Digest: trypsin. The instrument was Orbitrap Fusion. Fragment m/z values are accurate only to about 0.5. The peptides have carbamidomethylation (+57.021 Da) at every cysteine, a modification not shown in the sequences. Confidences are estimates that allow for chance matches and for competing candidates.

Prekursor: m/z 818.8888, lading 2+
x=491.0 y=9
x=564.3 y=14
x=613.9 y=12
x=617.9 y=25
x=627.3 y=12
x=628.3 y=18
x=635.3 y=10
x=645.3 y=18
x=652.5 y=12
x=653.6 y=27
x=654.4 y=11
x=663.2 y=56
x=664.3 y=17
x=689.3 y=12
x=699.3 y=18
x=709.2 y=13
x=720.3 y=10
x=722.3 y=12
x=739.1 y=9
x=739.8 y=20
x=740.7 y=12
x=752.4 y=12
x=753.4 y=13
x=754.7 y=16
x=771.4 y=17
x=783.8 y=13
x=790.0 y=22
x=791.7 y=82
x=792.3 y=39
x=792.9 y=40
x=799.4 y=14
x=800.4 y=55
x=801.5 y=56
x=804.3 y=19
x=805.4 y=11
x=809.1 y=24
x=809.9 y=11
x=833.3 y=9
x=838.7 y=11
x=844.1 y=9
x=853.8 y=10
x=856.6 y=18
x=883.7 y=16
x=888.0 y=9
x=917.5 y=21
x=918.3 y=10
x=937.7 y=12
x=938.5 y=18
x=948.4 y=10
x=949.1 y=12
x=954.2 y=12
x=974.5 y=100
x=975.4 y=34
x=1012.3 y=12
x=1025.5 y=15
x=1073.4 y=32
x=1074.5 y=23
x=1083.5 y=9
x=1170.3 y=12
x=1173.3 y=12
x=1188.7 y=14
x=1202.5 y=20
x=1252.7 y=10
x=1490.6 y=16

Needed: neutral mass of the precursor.
Taking the proton mass 1.00728 off the m/z and then multiplying by 2 gives 1635.763 Da.

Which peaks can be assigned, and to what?
974.5: y9
663.2: b6
975.4: y9 isotope
1073.4: y10
1074.5: y10 isotope
917.5: y8
739.8: y13 2+
1202.5: y11
804.3: y7
645.3: b6-H2O
664.3: b6 isotope
1490.6: b14
564.3: b5
689.3: y6
805.4: y7 isotope
948.4: b9
720.3: b7
635.3: a6
918.3: y8 isotope
833.3: b8

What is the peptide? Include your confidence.
SAFEEVGLDNEEAVK [very strong, 99%]